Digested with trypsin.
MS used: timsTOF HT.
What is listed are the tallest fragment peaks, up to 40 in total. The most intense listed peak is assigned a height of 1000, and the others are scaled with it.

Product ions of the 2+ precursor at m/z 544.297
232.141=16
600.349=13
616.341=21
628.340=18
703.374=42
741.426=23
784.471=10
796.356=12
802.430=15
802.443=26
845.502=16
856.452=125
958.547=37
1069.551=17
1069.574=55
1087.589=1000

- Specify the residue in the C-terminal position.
  Arginine (R).

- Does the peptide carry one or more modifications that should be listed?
  Yes. Modification(s): deamidation on N8.

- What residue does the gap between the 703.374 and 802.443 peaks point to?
  The gap comes to 99.069. The residue that fits is valine (V), residue mass 99.068.

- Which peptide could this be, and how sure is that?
  1. ERVSGVLN(deam)GR | confident, 99%

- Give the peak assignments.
  - y2, 232.141
- y6, 616.341
- y7, 703.374
- y8, 802.443
- y9, 958.547
- b6, 628.340
- b7, 741.426
- b8, 856.452
- a6, 600.349
- parent, 1087.589

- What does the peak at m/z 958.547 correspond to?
  The annotation at m/z 958.547 is y9, which stands for the last 9 residues (RVSGVLNGR), charge 1+.

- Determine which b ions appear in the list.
  b6, b7 and b8.

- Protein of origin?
  Fibrobacter succinogenes major paralogous domain-containing protein (D1632_15975, A0A3M7LC58), residues 501 to 510.

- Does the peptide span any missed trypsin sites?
  The number of missed sites is 1: after R2.